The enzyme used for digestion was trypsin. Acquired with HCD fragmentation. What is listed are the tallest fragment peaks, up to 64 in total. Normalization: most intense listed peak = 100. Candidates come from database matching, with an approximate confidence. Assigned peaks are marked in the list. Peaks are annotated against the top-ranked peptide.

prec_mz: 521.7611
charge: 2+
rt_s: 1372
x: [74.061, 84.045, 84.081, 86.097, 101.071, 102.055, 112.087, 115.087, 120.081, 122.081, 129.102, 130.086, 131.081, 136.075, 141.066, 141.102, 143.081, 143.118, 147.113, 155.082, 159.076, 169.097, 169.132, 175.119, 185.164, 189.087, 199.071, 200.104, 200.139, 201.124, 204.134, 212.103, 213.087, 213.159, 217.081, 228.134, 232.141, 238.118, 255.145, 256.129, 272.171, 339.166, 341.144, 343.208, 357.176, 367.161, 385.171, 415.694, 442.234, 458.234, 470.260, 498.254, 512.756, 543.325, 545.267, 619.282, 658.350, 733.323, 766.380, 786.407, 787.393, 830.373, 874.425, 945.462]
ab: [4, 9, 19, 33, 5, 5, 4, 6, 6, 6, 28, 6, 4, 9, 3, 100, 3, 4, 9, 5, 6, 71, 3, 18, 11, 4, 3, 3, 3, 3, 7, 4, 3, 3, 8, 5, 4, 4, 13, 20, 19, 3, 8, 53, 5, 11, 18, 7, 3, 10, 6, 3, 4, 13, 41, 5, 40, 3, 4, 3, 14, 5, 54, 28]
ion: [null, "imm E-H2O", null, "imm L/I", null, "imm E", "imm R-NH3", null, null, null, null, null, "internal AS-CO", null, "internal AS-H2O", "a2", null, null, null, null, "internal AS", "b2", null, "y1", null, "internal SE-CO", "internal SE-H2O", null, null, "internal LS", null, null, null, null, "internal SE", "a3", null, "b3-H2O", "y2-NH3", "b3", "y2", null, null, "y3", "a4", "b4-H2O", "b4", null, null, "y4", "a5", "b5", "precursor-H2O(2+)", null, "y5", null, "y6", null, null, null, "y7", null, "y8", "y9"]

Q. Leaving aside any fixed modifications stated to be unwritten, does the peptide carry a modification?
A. Modifications to report: none.

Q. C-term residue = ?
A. R = arginine.

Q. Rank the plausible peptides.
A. {"PASELSDAPR": "firm, 99%"}

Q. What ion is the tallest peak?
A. Assignment for m/z 141.102: a2, i.e. the first 2 residues (PA), charge 1+, minus CO.

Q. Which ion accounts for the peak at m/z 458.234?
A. The identity of the m/z 458.234 peak is y4: the last 4 residues (DAPR), charge 1+.